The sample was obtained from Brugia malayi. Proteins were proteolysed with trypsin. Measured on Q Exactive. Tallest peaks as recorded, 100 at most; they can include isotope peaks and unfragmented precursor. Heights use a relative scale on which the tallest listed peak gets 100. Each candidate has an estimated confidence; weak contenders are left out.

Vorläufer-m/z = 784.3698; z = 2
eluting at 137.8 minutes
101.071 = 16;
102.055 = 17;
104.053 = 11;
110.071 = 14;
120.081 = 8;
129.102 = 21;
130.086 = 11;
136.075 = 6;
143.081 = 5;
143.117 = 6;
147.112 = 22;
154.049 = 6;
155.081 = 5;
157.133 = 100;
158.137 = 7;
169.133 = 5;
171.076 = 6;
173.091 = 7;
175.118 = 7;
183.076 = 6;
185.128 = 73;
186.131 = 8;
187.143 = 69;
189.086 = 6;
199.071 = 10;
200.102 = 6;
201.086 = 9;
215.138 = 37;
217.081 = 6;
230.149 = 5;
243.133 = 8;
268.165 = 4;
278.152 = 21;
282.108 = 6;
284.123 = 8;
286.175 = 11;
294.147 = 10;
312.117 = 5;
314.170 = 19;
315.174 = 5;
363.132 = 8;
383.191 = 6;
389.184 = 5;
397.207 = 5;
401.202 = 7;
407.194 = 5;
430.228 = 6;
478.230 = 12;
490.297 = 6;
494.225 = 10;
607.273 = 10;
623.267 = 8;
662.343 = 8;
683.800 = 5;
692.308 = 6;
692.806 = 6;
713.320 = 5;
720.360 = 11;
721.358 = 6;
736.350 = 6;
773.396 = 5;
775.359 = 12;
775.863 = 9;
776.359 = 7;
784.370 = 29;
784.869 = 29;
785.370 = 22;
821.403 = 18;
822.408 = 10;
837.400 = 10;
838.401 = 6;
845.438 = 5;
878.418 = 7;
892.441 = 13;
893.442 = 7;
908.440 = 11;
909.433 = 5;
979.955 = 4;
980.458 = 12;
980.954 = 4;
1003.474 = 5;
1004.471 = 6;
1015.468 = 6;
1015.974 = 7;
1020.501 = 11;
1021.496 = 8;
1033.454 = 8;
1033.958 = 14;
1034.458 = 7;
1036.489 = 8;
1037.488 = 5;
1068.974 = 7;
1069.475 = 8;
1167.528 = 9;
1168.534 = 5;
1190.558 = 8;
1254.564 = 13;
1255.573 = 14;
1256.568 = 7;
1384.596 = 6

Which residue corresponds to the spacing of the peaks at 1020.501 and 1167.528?
The gap equals 147.027 and corresponds to methionine (M) with oxidation, which has a residue mass of 147.035.

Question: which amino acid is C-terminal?
Lysine, symbol K.

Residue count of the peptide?
It contains 14 residues.

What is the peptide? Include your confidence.
ALESM(+15.99)QATLEAEMK (0.99)

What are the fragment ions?
147.112 y1, 278.152 y2, 407.194 y3, 478.230 y4, 607.273 y5, 720.360 y6, 821.403 y7, 892.441 y8, 1020.501 y9, 1167.528 y10, 1254.564 y11, 692.308 y12++, 185.128 b2, 314.170 b3, 401.202 b4, 129.102 y1-H2O, 130.086 y1-NH3, 389.184 y3-H2O, 1003.474 y9-NH3, 683.800 y12-NH3++, 383.191 b4-H2O, 157.133 a2, 286.175 a3, 775.359 parent-H2O++, 784.370 parent++, 155.081 int(AT-H2O), 173.091 int(AT), 183.076 int(EA-H2O), 187.143 int(TL-CO), 189.086 int(ES-CO), 199.071 int(ES-H2O), 200.102 int(QA), 201.086 int(EA), 215.138 int(TL), 217.081 int(ES), 243.133 int(LE), 363.132 int(SM(+15.99)Q), 101.071 imm Q, 102.055 imm E, 104.053 imm M, 158.137 a2 13C, 186.131 b2 13C, 315.174 b3 13C, 692.806 y12++ 13C, 721.358 y6 13C, 775.863 parent-H2O++ 13C, 776.359 parent-H2O++ 13C2, 784.869 parent++ 13C, 785.370 parent++ 13C2, 822.408 y7 13C, 893.442 y8 13C, 1021.496 y9 13C, 1168.534 y10 13C, 1255.573 y11 13C, 1256.568 y11 13C2

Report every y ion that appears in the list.
y1, y2, y3, y4, y5, y6, y7, y8, y9, y10, y11 and y12.